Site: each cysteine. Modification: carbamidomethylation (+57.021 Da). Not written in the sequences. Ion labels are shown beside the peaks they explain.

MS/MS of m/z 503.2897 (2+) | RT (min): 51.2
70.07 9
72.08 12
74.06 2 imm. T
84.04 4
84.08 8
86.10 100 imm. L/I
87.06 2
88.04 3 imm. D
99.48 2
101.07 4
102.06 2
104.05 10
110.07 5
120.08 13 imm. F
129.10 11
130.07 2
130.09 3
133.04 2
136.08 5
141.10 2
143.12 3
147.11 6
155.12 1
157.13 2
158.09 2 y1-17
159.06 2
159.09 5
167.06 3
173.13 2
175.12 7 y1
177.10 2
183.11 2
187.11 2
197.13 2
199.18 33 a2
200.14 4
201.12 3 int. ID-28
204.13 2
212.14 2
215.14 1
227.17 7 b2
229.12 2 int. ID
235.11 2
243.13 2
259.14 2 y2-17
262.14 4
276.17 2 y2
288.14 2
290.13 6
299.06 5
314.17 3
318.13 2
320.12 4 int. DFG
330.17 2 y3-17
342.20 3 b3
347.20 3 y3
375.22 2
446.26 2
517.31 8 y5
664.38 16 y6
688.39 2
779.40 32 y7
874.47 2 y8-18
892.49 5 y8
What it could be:
#1 IIDFGLATR, 99%
Formula: C46H76N12O13
Taxon: Phaeodactylum tricornutum
Measured neutral mass: 1004.565 Da

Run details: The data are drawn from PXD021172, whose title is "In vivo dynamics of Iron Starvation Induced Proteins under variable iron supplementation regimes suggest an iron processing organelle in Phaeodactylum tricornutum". The sample comes from Phaeodactylum tricornutum. Sample details: material: cells. The digestion used trypsin. MS/MS acquired on Q Exactive Plus.